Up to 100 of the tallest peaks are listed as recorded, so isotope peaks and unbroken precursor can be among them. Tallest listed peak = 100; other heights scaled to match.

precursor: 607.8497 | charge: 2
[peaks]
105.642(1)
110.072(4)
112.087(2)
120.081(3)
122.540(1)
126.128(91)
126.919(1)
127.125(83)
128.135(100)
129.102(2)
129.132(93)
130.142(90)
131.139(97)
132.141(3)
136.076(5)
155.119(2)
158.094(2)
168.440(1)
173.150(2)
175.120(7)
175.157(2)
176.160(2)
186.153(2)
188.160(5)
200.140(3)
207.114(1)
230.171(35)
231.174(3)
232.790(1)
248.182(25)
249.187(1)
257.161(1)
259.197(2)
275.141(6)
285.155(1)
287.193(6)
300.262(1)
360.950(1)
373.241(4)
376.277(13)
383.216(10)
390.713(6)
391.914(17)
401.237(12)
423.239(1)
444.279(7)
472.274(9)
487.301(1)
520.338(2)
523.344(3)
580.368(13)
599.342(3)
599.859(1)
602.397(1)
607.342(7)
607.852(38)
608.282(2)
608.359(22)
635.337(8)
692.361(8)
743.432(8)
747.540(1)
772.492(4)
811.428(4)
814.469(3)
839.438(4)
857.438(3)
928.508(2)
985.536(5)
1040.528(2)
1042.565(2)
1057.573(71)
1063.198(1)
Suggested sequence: (+229.16)-GNAYGFK(+229.16)
Match probability: 0.99
Modified residues: a TMT 6/10/11-plex tag on the N-terminus and a TMT 6/10/11-plex tag on K7
Matched intensity: 76%
Bond coverage: 6 of 6
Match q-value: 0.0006
Measured neutral mass: 1213.685 Da
Stretches of unproven order: none
Ions assigned:
376.277 y1 +K(+229.16)
523.344 y2 +F
580.368 y3 +G
743.432 y4 +Y
814.469 y5 +A
928.508 y6 +N
287.193 b1 +(+229.16)-G
401.237 b2 +N
472.274 b3 +A
635.337 b4 +Y
692.361 b5 +G
259.197 a1
373.241 a2
444.279 a3
607.342 a4
599.342 parent-17(2+)
607.852 parent(2+)
120.081 F immonium
136.076 Y immonium
230.171 intact tag
126.128 reporter ion
127.125 reporter ion
128.135 reporter ion
129.132 reporter ion
130.142 reporter ion
131.139 reporter ion
132.141 reporter ion iso1
231.174 intact tag iso1

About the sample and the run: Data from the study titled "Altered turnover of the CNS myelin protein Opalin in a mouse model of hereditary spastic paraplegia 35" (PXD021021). The biological material was derived from Mus musculus. The protease here was trypsin. Analysis was carried out on LTQ Orbitrap Velos. The peak lists were processed by MaxQuant, which moves fragments of known charge to their 1+ m/z.